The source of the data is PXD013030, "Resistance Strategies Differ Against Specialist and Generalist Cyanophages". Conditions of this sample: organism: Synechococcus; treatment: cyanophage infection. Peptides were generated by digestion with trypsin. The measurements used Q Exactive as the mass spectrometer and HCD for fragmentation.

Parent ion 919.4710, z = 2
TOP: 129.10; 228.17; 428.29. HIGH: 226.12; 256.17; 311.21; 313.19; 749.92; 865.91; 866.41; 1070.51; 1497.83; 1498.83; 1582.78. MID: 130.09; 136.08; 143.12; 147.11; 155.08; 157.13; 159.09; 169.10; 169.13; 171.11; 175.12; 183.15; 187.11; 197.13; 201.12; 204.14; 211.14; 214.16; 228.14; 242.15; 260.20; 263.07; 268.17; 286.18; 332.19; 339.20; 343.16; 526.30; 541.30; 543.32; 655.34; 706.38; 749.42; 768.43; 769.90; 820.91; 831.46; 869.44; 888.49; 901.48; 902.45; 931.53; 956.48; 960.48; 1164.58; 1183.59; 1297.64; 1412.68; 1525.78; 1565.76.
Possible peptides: {"[+57.0215]-VVGLDNLNSYYDPALK": "moderate"}
Fragment ions:
a_1+	129.10
y_1-NH3+	130.09
imm(Y)	136.08
GL-CO internal	143.12
y_1+	147.11
PA internal	169.10
GL internal	171.11
a_2+	228.17
b_2+	256.17
y_2+	260.20
b_3+	313.19
LDN internal	343.16
y_4+	428.29
b_5+	541.30
y_5+	543.32
b_6+	655.34
y_6+	706.38
b_7+	768.43
y_7+	869.44
y_8+	956.48
y_9+	1070.51
y_10+	1183.59
y_11+	1297.64
y_12+	1412.68
y_14-NH3+	1565.76
y_14+	1582.78